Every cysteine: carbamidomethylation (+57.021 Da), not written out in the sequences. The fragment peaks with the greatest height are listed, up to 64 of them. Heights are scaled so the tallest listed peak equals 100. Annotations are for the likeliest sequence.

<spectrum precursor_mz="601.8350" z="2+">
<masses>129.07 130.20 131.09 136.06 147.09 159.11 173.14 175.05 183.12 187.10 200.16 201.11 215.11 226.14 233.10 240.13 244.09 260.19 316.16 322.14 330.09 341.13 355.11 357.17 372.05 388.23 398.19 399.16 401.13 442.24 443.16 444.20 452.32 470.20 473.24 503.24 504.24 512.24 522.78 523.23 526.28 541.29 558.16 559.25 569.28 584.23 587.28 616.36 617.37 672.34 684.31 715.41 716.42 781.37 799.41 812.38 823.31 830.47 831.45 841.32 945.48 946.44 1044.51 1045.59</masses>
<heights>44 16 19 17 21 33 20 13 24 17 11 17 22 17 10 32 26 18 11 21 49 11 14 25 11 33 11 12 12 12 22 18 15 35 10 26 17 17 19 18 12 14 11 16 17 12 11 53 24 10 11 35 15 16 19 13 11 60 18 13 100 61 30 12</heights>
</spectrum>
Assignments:
y1-H2O: 129.07
a2: 131.09
y1: 147.09
b2: 159.11
b3-H2O: 240.13
y2: 260.19
b4-H2O: 355.11
y3: 388.23
b5-H2O: 470.20
y8++: 473.24
y4: 503.24
y9++: 522.78
a6: 559.25
b6-H2O: 569.28
b6: 587.28
y5: 616.36
y5 isotope: 617.37
a7: 672.34
y6: 715.41
y6 isotope: 716.42
y7: 830.47
y7 isotope: 831.45
y8: 945.48
y8 isotope: 946.44
y9: 1044.51
y9 isotope: 1045.59
Proposed peptides:
- GTVDDVLDKLK | almost certain
Molecular formula: C52H91N13O19; Precursor mass error: +0.0 ppm; Share of listed intensity explained: 55%; Cleavages seen: 9 of 10; From protein: Histidine--tRNA ligase (hisS, Q117Y8); Species: Trichodesmium erythraeum; Order not shown by the fragments: G1-T2

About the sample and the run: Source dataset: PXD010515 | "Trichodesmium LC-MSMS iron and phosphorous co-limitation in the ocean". Material from Trichodesmium erythraeum IMS101 was analysed. Sample conditions: strain: IMS101. The proteins had been digested by trypsin. The instrument in this experiment was Orbitrap Fusion. Fragment tolerance: 0.5 m/z.